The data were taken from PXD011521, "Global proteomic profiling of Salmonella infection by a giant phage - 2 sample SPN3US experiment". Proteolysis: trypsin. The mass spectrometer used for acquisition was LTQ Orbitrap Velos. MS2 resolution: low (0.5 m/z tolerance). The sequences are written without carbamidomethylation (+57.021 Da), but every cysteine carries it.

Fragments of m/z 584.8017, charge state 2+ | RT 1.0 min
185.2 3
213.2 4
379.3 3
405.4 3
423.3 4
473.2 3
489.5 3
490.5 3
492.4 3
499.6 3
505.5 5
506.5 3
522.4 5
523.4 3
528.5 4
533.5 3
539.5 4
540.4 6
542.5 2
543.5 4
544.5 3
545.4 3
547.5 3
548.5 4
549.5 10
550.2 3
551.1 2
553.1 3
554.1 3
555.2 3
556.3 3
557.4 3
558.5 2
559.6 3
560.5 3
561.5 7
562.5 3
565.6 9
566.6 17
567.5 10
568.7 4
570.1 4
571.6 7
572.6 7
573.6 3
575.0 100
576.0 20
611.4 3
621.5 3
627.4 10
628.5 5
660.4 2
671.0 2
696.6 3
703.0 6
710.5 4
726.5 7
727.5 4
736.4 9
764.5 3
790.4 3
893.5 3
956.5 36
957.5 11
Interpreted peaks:
y3 379.3
y4 492.4
y5 621.5
y6 736.4
y8 956.5
b2 213.2
b7 790.4
a2 185.2
a4 405.4
y8 isotope 957.5
Putative IDs: {"IVGYDEIFGR": "99%"}
Explained intensity: 18%
Backbone bonds with an ion: 5 of 9
Measured neutral mass: 1167.589 Da